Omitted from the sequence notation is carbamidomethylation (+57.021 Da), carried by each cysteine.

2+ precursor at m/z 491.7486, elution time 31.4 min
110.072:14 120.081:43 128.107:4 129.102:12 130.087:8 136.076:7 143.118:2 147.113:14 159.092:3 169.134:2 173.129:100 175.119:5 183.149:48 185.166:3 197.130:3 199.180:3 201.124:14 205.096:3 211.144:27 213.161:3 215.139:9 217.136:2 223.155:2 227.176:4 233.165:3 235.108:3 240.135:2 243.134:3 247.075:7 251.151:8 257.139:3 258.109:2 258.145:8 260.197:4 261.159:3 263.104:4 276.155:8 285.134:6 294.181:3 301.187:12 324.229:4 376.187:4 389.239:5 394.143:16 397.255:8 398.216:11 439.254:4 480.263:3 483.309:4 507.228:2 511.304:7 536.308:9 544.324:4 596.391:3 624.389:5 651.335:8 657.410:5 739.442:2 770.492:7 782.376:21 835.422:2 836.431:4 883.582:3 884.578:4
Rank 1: SLMDFLEK 99%
Modified residues: none | Calculated monoisotopic mass: 981.4841 Da | Error: -1.5 ppm | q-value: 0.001 | Order not fixed by the main ion series: S1-L2
Fragment matches: 147.113 -> y1 +K | 276.155 -> y2 +E | 389.239 -> y3 +L | 536.308 -> y4 +F | 651.335 -> y5 +D | 782.376 -> y6 +M | 201.124 -> b2 +SL | 129.102 -> y1-H2O | 130.087 -> y1-NH3 | 258.145 -> y2-H2O | 173.129 -> a2 | 215.139 -> internal-LE-CO | 233.165 -> internal-FL-CO | 235.108 -> internal-DF-CO | 243.134 -> internal-LE | 247.075 -> internal-MD | 261.159 -> internal-FL | 263.104 -> internal-DF | 376.187 -> internal-DFL | 394.143 -> internal-MDF | 507.228 -> internal-LMDF | 120.081 -> immonium F

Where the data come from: enzyme=trypsin. The instrument used was Q Exactive.